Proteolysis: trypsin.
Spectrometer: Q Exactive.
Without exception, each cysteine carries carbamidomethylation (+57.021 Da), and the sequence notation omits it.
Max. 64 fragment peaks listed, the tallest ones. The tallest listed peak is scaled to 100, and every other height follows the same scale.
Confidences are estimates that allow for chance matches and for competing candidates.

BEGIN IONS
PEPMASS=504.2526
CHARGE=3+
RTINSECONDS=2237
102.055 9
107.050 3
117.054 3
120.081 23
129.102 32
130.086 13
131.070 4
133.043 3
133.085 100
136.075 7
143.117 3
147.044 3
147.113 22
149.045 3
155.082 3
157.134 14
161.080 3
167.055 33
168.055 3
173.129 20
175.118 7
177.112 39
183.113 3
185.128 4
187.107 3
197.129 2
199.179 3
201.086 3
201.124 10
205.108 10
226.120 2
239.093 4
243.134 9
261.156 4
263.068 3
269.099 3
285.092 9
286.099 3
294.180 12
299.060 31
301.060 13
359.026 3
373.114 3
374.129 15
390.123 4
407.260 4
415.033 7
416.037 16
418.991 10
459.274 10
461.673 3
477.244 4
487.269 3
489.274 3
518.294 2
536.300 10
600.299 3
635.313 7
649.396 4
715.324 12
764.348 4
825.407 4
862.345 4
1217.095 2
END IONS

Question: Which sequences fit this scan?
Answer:
1. KQDIDDM[+15.9949]IELFK | 99%

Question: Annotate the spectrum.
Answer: [(147.11, "y1+ +K"), (294.18, "y2+ +F"), (407.26, "y3+ +L"), (536.30, "y4+ +E"), (649.40, "y5+ +I"), (600.30, "b5+"), (715.32, "b6+ +D"), (862.35, "b7+ +M[+15.9949]"), (129.10, "y1-H2O+"), (130.09, "y1-NH3+"), (518.29, "y4-H2O+"), (120.08, "b2-H2O++"), (102.06, "immonium E")]